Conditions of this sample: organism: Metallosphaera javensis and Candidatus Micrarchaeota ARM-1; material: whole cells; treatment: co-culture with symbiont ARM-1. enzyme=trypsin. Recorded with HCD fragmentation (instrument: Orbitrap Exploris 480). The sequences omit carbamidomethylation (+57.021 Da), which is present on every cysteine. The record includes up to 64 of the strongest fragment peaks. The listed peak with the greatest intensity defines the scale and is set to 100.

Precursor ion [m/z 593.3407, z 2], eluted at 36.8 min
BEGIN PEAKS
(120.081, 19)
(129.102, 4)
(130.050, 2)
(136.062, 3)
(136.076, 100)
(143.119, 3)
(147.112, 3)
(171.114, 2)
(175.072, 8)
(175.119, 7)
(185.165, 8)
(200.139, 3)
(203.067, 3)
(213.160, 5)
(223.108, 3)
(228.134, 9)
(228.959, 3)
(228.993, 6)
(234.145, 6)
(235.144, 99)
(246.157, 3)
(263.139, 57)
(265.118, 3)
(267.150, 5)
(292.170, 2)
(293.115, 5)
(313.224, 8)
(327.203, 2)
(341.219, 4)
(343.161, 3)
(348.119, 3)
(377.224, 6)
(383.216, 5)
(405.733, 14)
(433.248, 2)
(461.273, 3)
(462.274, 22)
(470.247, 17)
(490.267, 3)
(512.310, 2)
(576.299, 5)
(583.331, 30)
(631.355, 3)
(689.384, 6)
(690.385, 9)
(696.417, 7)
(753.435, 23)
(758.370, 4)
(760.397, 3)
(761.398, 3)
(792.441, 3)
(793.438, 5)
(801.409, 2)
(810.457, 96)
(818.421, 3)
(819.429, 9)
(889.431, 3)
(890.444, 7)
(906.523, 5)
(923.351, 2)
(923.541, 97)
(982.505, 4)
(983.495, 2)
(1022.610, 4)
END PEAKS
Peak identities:
mz,ion
175.119,y1
246.157,y2
383.216,y3
470.247,y4
583.331,y5
292.170,y5^2
696.417,y6
753.435,y7
377.224,y7^2
810.457,y8
405.733,y8^2
923.541,y9
462.274,y9^2
1022.610,y10
263.139,b2
433.248,b4
490.267,b5
792.441,y8-H2O
793.438,y8-NH3
906.523,y9-NH3
235.144,a2
143.119,int(IG-CO)
171.114,int(IG)
185.165,int(VI-CO)
213.160,int(VI)
228.134,int(IGG)
327.203,int(VIGG)
341.219,int(IGGI)
136.076,Imm-Y
Top hit: YVIGGILSHAR 99%
Formula: C54H88N16O14 | Calculated mass: 1184.6666 Da | Mass error: +0.2 ppm | Observed mass: 1184.667 Da | Order not fixed by the main ion series: none